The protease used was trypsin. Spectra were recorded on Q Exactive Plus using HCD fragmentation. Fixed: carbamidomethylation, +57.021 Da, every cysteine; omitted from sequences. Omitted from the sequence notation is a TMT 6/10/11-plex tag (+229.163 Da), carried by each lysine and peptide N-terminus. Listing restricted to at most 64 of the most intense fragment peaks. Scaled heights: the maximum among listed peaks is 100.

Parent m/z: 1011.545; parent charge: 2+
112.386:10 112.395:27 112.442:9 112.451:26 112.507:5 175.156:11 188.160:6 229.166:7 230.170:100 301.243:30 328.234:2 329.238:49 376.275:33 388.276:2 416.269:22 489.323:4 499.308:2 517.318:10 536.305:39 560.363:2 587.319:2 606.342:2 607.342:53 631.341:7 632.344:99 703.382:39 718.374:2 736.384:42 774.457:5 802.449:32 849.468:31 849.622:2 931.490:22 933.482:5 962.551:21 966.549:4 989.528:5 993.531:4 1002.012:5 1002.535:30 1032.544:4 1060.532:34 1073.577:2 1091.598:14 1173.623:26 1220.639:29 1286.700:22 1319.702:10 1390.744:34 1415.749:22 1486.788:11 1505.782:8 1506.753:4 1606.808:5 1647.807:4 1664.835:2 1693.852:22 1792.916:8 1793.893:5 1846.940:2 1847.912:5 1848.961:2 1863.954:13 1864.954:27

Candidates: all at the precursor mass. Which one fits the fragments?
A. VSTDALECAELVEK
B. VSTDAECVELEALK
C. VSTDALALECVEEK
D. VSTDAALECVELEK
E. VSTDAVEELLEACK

E: VSTDAVEELLEACK.

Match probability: 99%
Fragment assignments: 376.275: y1, 536.305: y2, 607.342: y3, 736.384: y4, 849.468: y5, 962.551: y6, 1091.598: y7, 1220.639: y8, 1319.702: y9, 1390.744: y10, 1606.808: y12, 1693.852: y13, 329.238: b1, 416.269: b2, 517.318: b3, 632.344: b4, 703.382: b5, 802.449: b6, 931.490: b7, 1060.532: b8, 1173.623: b9, 1286.700: b10, 1415.749: b11, 1486.788: b12, 718.374: y4-H2O, 1073.577: y7-H2O, 499.308: b3-H2O, 301.243: a1, 388.276: a2, 489.323: a3, 774.457: a6, 1032.544: a8, 1002.535: p-H2O^2, 230.170: whole tag